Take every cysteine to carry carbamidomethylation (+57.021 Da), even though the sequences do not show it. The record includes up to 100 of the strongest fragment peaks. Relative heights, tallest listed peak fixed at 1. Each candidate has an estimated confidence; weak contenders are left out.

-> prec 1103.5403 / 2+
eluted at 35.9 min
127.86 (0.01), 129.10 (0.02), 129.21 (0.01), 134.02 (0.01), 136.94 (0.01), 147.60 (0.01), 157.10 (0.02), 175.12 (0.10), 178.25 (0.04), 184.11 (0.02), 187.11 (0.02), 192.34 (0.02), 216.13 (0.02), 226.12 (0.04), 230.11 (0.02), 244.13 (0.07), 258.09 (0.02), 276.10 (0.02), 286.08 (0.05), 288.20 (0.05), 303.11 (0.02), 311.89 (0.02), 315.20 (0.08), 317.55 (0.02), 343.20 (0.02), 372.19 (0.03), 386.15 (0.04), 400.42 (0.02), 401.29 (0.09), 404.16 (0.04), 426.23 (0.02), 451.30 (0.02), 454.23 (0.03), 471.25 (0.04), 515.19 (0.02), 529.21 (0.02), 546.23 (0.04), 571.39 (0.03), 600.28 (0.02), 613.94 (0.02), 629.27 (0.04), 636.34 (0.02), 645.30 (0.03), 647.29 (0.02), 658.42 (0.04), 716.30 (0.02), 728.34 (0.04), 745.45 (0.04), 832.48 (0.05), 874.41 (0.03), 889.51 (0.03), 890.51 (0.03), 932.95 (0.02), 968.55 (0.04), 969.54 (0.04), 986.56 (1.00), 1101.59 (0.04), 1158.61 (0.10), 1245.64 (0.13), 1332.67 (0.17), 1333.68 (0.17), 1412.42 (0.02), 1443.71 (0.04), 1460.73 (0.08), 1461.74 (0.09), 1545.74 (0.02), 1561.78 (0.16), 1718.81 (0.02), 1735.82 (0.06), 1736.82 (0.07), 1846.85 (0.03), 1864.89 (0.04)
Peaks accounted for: nothing assigned
Potential peptides: no confident match
Measured neutral mass: 2205.066 Da

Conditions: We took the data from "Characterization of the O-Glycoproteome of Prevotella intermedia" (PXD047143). The origin of the sample is Prevotella intermedia ATCC 25611 = DSM 20706. Proteolytic enzyme: trypsin. Measured on Orbitrap Fusion Lumos.